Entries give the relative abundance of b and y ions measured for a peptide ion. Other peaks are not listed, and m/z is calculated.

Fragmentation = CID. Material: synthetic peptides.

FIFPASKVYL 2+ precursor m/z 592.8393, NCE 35
1. 261.160 : 40.7 (b2)
2. 295.165 : 17.2 (y2)
3. 305.184 : 0.4 (y5^2)
4. 389.229 : 5.1 (y7^2)
5. 394.234 : 1.1 (y3)
6. 396.226 : 0.4 (b7^2)
7. 408.228 : 34.1 (b3)
8. 445.760 : 4.4 (b8^2)
9. 462.763 : 91.0 (y8^2)
10. 505.281 : 4.6 (b4)
11. 519.305 : 3.7 (y9^2)
12. 522.329 : 3.3 (y4)
13. 527.292 : 70.6 (b9^2)
14. 576.318 : 5.2 (b5)
15. 609.361 : 1.7 (y5)
16. 663.350 : 3.7 (b6)
17. 680.398 : 3.9 (y6)
18. 777.451 : 100.0 (y7)
19. 791.445 : 3.1 (b7)
20. 890.513 : 31.5 (b8)
21. 924.519 : 60.4 (y8)
22. 1037.603 : 1.0 (y9)
23. 1053.577 : 17.5 (b9)

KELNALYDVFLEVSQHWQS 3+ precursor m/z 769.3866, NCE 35
1. 234.108 : 1.9 (y2)
2. 243.140 : 0.8 (b4^2)
3. 258.145 : 0.3 (b2)
4. 279.127 : 0.2 (y4^2)
5. 335.200 : 0.4 (b6^2)
6. 343.156 : 0.2 (y5^2)
7. 371.229 : 0.4 (b3)
8. 416.732 : 0.1 (b7^2)
9. 420.188 : 2.0 (y3)
10. 436.206 : 0.3 (y7^2)
11. 474.245 : 0.7 (b8^2)
12. 485.272 : 0.9 (b4)
13. 500.728 : 1.0 (y8^2)
14. 523.779 : 1.4 (b9^2)
15. 556.309 : 2.5 (b5)
16. 557.247 : 6.2 (y4)
17. 557.270 : 6.2 (y9^2)
18. 597.314 : 3.8 (b10^2)
19. 653.856 : 5.5 (b11^2)
20. 669.393 : 4.1 (b6)
21. 680.338 : 2.7 (y11^2)
22. 685.305 : 4.6 (y5)
23. 718.377 : 11.8 (b12^2)
24. 772.337 : 0.3 (y6)
25. 811.427 : 14.5 (b14^2)
26. 819.383 : 1.1 (y13^2)
27. 832.456 : 1.9 (b7)
28. 871.406 : 3.6 (y7)
29. 875.457 : 11.0 (b15^2)
30. 875.925 : 11.0 (y14^2)
31. 911.444 : 0.7 (y15^2)
32. 943.986 : 63.1 (b16^2)
33. 947.483 : 2.0 (b8)
34. 968.465 : 0.5 (y16^2)
35. 1000.448 : 2.5 (y8)
36. 1037.026 : 100.0 (b17^2)
37. 1046.552 : 3.9 (b9)
38. 1089.529 : 1.0 (y18^2)
39. 1101.055 : 5.7 (b18^2)
40. 1113.532 : 0.7 (y9)
41. 1193.620 : 3.5 (b10)
42. 1260.601 : 0.4 (y10)
43. 1306.704 : 1.7 (b11)
44. 1359.669 : 0.1 (y11)
45. 1435.747 : 0.9 (b12)
46. 1534.815 : 0.2 (b13)
47. 1621.847 : 0.1 (b14)
48. 1749.906 : 0.1 (b15)
49. 1750.844 : 0.1 (y14)

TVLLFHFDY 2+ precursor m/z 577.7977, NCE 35
1. 182.081 : 23.8 (y1)
2. 201.123 : 11.6 (b2)
3. 297.108 : 2.1 (y2)
4. 314.207 : 6.1 (b3)
5. 356.213 : 0.9 (b6^2)
6. 421.198 : 1.5 (y6^2)
7. 427.292 : 6.3 (b4)
8. 444.177 : 8.0 (y3)
9. 477.740 : 7.1 (y7^2)
10. 487.261 : 100.0 (b8^2)
11. 527.274 : 6.6 (y8^2)
12. 711.419 : 3.8 (b6)
13. 728.304 : 13.7 (y5)
14. 841.388 : 11.8 (y6)
15. 858.487 : 2.4 (b7)
16. 954.472 : 33.2 (y7)
17. 973.514 : 71.2 (b8)
18. 1053.540 : 0.2 (y8)

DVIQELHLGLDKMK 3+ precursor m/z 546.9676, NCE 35
1. 203.628 : 0.2 (y3^2)
2. 215.103 : 8.8 (b2)
3. 261.141 : 0.5 (y4^2)
4. 278.153 : 0.1 (y2)
5. 328.187 : 3.0 (b3)
6. 346.194 : 0.2 (y6^2)
7. 402.736 : 0.8 (y7^2)
8. 406.248 : 1.1 (y3)
9. 418.219 : 0.5 (b7^2)
10. 456.245 : 1.2 (b4)
11. 471.265 : 3.0 (y8^2)
12. 503.272 : 2.0 (b9^2)
13. 521.275 : 1.9 (y4)
14. 527.807 : 3.2 (y9^2)
15. 559.814 : 0.1 (b10^2)
16. 585.288 : 1.1 (b5)
17. 592.329 : 7.1 (y10^2)
18. 617.327 : 1.0 (b11^2)
19. 634.359 : 1.0 (y5)
20. 656.358 : 17.7 (y11^2)
21. 681.375 : 0.7 (b12^2)
22. 691.381 : 1.3 (y6)
23. 698.372 : 1.7 (b6)
24. 712.900 : 100.0 (y12^2)
25. 746.895 : 1.4 (b13^2)
26. 762.434 : 0.3 (y13^2)
27. 804.465 : 0.2 (y7)
28. 835.431 : 0.4 (b7)
29. 941.524 : 0.1 (y8)
30. 948.515 : 0.1 (b8)
31. 1005.536 : 0.4 (b9)
32. 1054.608 : 0.2 (y9)
33. 1183.650 : 0.1 (y10)
34. 1233.647 : 0.1 (b11)
35. 1311.709 : 0.1 (y11)

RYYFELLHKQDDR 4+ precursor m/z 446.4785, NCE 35
1. 175.119 : 5.6 (y1)
2. 203.090 : 0.1 (y3^2)
3. 221.114 : 0.1 (y5^3)
4. 242.121 : 0.2 (b3^2)
5. 266.800 : 3.9 (y6^3)
6. 267.119 : 3.9 (y4^2)
7. 290.146 : 23.2 (y2)
8. 304.495 : 4.7 (y7^3)
9. 315.655 : 1.6 (b4^2)
10. 320.172 : 10.3 (b2)
11. 331.167 : 9.3 (y5^2)
12. 342.189 : 28.5 (y8^3)
13. 374.863 : 0.1 (b8^3)
14. 380.177 : 4.1 (b5^2)
15. 385.204 : 3.9 (y9^3)
16. 399.696 : 33.3 (y6^2)
17. 405.173 : 3.5 (y3)
18. 434.226 : 12.7 (y10^3)
19. 436.719 : 1.9 (b6^2)
20. 456.238 : 23.8 (y7^2)
21. 460.247 : 0.4 (b10^3)
22. 483.235 : 73.6 (b3)
23. 488.581 : 1.1 (y11^3)
24. 493.261 : 1.7 (b7^2)
25. 498.589 : 6.7 (b11^3)
26. 512.780 : 100.0 (y8^2)
27. 533.231 : 6.4 (y4)
28. 536.932 : 3.9 (b12^3)
29. 542.935 : 1.4 (y12^3)
30. 561.790 : 5.1 (b8^2)
31. 577.302 : 78.9 (y9^2)
32. 625.838 : 6.1 (b9^2)
33. 630.303 : 34.2 (b4)
34. 650.836 : 16.5 (y10^2)
35. 661.326 : 8.7 (y5)
36. 689.867 : 0.2 (b10^2)
37. 732.367 : 0.7 (y11^2)
38. 747.380 : 0.1 (b11^2)
39. 759.346 : 25.9 (b5)
40. 798.385 : 1.5 (y6)
41. 872.430 : 5.8 (b6)
42. 911.469 : 0.1 (y7)
43. 985.514 : 0.9 (b7)
44. 1024.553 : 0.1 (y8)
45. 1122.573 : 0.1 (b8)

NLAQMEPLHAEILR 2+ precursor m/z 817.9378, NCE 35
1. 228.134 : 0.4 (b2)
2. 288.203 : 1.6 (y2)
3. 299.171 : 6.1 (b3)
4. 401.287 : 6.5 (y3)
5. 426.259 : 1.5 (y7^2)
6. 427.230 : 6.6 (b4)
7. 474.785 : 2.1 (y8^2)
8. 517.758 : 0.7 (b9^2)
9. 530.330 : 10.6 (y4)
10. 539.306 : 3.5 (y9^2)
11. 553.277 : 1.9 (b10^2)
12. 558.270 : 10.8 (b5)
13. 601.367 : 19.7 (y5)
14. 604.826 : 5.5 (y10^2)
15. 668.856 : 7.2 (y11^2)
16. 674.340 : 1.6 (b12^2)
17. 687.313 : 20.0 (b6)
18. 704.374 : 58.9 (y12^2)
19. 730.882 : 3.1 (b13^2)
20. 738.426 : 16.9 (y6)
21. 760.916 : 12.4 (y13^2)
22. 784.366 : 3.2 (b7)
23. 851.510 : 3.6 (y7)
24. 897.450 : 1.8 (b8)
25. 948.562 : 100.0 (y8)
26. 1034.509 : 7.1 (b9)
27. 1077.605 : 38.0 (y9)
28. 1105.546 : 6.6 (b10)
29. 1208.646 : 35.9 (y10)
30. 1234.589 : 6.8 (b11)
31. 1336.704 : 12.6 (y11)
32. 1347.673 : 3.9 (b12)
33. 1407.741 : 6.2 (y12)
34. 1460.757 : 6.2 (b13)

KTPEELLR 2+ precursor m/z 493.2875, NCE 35
1. 175.119 : 6.4 (y1)
2. 228.626 : 0.1 (b4^2)
3. 230.150 : 10.5 (b2)
4. 288.203 : 0.6 (y2)
5. 327.203 : 0.1 (b3)
6. 330.190 : 0.3 (y5^2)
7. 378.716 : 15.1 (y6^2)
8. 401.287 : 2.6 (y3)
9. 406.232 : 14.9 (b7^2)
10. 429.240 : 22.1 (y7^2)
11. 456.245 : 1.1 (b4)
12. 530.330 : 3.6 (y4)
13. 585.288 : 1.0 (b5)
14. 659.372 : 1.8 (y5)
15. 698.372 : 0.6 (b6)
16. 756.425 : 100.0 (y6)
17. 811.456 : 10.7 (b7)
18. 857.473 : 30.8 (y7)

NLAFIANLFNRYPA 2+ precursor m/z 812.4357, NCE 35
1. 228.134 : 0.3 (b2)
2. 299.171 : 1.7 (b3)
3. 350.171 : 6.2 (y3)
4. 446.240 : 1.6 (b4)
5. 506.272 : 6.2 (y4)
6. 533.277 : 0.6 (y9^2)
7. 559.324 : 3.4 (b5)
8. 620.315 : 5.5 (y5)
9. 630.361 : 4.7 (b6)
10. 637.854 : 100.0 (b11^2)
11. 663.354 : 4.8 (y11^2)
12. 719.385 : 19.6 (b12^2)
13. 744.404 : 4.1 (b7)
14. 755.414 : 5.2 (y13^2)
15. 767.383 : 27.6 (y6)
16. 767.912 : 27.6 (b13^2)
17. 857.488 : 5.5 (b8)
18. 880.468 : 2.2 (y7)
19. 994.510 : 3.8 (y8)
20. 1004.556 : 6.1 (b9)
21. 1065.548 : 2.5 (y9)
22. 1118.599 : 7.3 (b10)
23. 1178.632 : 2.2 (y10)
24. 1274.700 : 15.0 (b11)
25. 1325.700 : 0.5 (y11)
26. 1396.737 : 0.2 (y12)
27. 1437.764 : 61.0 (b12)

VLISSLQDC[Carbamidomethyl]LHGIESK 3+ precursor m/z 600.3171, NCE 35
1. 213.160 : 8.2 (b2)
2. 234.145 : 0.8 (y2)
3. 326.244 : 2.3 (b3)
4. 335.680 : 0.1 (y6^2)
5. 363.187 : 0.3 (y3)
6. 392.222 : 0.1 (y7^2)
7. 413.276 : 1.1 (b4)
8. 472.237 : 1.0 (y8^2)
9. 476.271 : 0.1 (y4)
10. 500.308 : 1.2 (b5)
11. 529.750 : 15.1 (y9^2)
12. 533.293 : 0.6 (y5)
13. 593.780 : 2.6 (y10^2)
14. 613.392 : 0.6 (b6)
15. 633.829 : 0.2 (b11^2)
16. 650.322 : 4.9 (y11^2)
17. 662.340 : 0.2 (b12^2)
18. 670.352 : 1.6 (y6)
19. 693.838 : 8.9 (y12^2)
20. 718.882 : 0.8 (b13^2)
21. 737.354 : 22.9 (y13^2)
22. 741.451 : 0.7 (b7)
23. 783.403 : 2.7 (b14^2)
24. 783.436 : 2.7 (y7)
25. 793.896 : 100.0 (y14^2)
26. 850.438 : 5.1 (y15^2)
27. 856.477 : 0.2 (b8)
28. 943.467 : 0.2 (y8)
29. 1058.494 : 0.2 (y9)
30. 1129.592 : 0.1 (b10)
31. 1186.552 : 0.1 (y10)